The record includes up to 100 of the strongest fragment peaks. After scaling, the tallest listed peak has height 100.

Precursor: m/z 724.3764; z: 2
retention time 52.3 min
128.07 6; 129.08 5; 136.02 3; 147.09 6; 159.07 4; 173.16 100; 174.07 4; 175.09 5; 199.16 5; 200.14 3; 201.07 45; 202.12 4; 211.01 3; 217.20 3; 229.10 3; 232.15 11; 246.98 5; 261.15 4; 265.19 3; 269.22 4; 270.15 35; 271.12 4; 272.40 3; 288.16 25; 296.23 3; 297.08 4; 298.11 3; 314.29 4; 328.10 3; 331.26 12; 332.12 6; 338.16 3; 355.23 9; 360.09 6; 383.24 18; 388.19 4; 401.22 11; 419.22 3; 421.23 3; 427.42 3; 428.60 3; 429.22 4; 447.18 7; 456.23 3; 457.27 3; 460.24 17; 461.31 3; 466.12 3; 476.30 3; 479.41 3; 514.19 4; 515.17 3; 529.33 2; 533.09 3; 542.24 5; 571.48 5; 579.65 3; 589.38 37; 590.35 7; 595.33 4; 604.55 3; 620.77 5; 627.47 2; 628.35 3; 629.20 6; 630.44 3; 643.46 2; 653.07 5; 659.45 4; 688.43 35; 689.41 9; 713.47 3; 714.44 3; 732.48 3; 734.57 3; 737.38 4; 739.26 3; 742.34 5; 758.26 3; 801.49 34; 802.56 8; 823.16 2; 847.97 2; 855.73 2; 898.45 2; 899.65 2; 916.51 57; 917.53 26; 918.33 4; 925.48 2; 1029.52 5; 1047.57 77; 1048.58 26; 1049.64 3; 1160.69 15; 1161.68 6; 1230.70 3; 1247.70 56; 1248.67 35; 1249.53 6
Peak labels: 173.16 (a2) | 175.09 (y1) | 201.07 (b2) | 232.15 (y2) | 270.15 (b3-H2O) | 288.16 (b3) | 314.29 (y3-NH3) | 331.26 (y3) | 383.24 (b4-H2O) | 401.22 (b4 or y7^2) | 460.24 (y4) | 461.31 (y4 13C) | 589.38 (y5) | 590.35 (y5 13C) | 688.43 (y6) | 689.41 (y6 13C) | 732.48 (a7) | 742.34 (b7-H2O) | 801.49 (y7) | 802.56 (y7 13C) | 898.45 (y8-H2O) | 916.51 (y8) | 917.53 (y8 13C) | 1029.52 (y9-H2O) | 1047.57 (y9) | 1048.58 (y9 13C) | 1160.69 (y10) | 1161.68 (y10 13C) | 1247.70 (y11) | 1248.67 (y11 13C)
Peptide call: SISLMDLVEEVGR [0.99]
PTMs: none; Molecular formula: C61H106N16O22S; Calculated monoisotopic mass: 1446.7388 Da; Mass error: -0.4 ppm; Matched intensity: 74%; From protein: Arginine--tRNA ligase (argS, B8I592); Location: 397-409

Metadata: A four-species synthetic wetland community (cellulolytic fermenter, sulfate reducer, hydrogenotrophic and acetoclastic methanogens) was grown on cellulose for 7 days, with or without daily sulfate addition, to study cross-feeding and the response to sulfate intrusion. Conditions of this sample: organism: Ruminiclostridium cellulolyticum + Desulfovibrio vulgaris + Methanospirillum hungatei + Methanosaeta concilii; strain: H10 + Hildenborough + JF-1 + GP6; material: cells (quad-culture cell pellet); medium: modified VM medium with 10 g/L cellulose. Digest: trypsin. MS/MS on LTQ Orbitrap Elite, fragmentation by HCD. Expect fragment mass errors of up to 0.5 m/z.